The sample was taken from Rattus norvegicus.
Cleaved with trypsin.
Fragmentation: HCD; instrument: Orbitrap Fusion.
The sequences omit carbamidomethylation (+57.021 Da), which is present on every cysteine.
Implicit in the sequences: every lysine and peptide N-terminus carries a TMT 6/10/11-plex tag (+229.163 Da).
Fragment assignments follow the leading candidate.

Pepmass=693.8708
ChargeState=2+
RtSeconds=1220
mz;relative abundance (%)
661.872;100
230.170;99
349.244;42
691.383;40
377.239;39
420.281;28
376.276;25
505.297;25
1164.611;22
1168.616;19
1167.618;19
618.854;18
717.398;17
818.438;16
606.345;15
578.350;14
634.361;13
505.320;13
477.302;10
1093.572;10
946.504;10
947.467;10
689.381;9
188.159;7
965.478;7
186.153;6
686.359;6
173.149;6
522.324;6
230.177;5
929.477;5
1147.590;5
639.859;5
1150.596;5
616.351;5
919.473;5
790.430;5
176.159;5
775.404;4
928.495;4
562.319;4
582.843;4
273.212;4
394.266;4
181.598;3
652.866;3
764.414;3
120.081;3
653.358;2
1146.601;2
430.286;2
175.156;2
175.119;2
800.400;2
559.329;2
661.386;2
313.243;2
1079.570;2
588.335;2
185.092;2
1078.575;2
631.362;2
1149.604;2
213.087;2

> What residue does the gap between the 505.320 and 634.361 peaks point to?
The gap comes to 129.041. The residue that fits is glutamate (E), residue mass 129.043.

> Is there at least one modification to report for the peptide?
Yes, record oxidation on M4.

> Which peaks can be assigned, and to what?
376.276 (y1 +K), 505.320 (y2 +E), 634.361 (y3 +E), 377.239 (b1 +F), 505.297 (b2 +Q), 606.345 (b3 +T), 616.351 (y3-H2O), 717.398 (y4-CH4SO), 946.504 (y6-CH4SO), 588.335 (b3-H2O), 689.381 (b4-CH4SO), 947.467 (b6-CH4SO), 349.244 (a1), 477.302 (a2), 578.350 (a3), 661.872 (prec-CH4SO++), 120.081 (Imm-F), 230.170 (cleaved tag)

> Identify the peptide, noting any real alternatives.
FQTM(ox)EEK (prob. 0.99)

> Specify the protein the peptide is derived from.
Large ribosomal subunit protein uL3 (Rpl3, P21531), residues 379 to 385.